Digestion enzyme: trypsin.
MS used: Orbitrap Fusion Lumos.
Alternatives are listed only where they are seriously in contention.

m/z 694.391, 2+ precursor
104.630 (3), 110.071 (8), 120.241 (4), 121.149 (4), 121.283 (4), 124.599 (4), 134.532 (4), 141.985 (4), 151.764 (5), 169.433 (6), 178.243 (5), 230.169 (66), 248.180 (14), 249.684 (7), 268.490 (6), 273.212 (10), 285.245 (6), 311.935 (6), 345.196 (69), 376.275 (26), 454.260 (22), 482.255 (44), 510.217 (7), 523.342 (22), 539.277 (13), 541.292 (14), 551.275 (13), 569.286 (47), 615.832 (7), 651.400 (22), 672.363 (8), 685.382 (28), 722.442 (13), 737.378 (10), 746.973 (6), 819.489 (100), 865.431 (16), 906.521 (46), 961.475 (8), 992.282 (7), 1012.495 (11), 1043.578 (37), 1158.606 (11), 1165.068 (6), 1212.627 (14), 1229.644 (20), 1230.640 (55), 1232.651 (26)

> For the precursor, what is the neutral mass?
The calculation (m/z − 1.00728) × 2 returns 1386.767 Da.

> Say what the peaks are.
y1+ +K(tmt) (376.275), y2+ +F (523.342), y3+ +Q (651.400), y4+ +A (722.442), y5+ +P (819.489), y6+ +S (906.521), y7+ +H (1043.578), b1+ +(tmt)-D (345.196), b2+ +H (482.255), b3+ +S (569.286), b5+ +PA (737.378), b6+ +Q (865.431), b7+ +F (1012.495), b3-H2O+ (551.275), a2+ (454.260), a3+ (541.292), p-H2O++ (685.382), immonium H (110.071), tag ion (230.169)

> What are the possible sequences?
(tmt)-DHSPAQFK(tmt)
How sure: firm, 99%
Not ruled out: none

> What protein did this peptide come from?
Enoyl-[acyl-carrier-protein] reductase, mitochondrial (MECR, A0ABI8A2H0), residues 242 to 249.

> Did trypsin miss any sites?
No, none.

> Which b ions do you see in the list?
b1, b2, b3, b5, b6 and b7.

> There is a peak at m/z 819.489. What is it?
What appears at m/z 819.489 is y5+, namely the last 5 residues (PAQFK), charge 1+.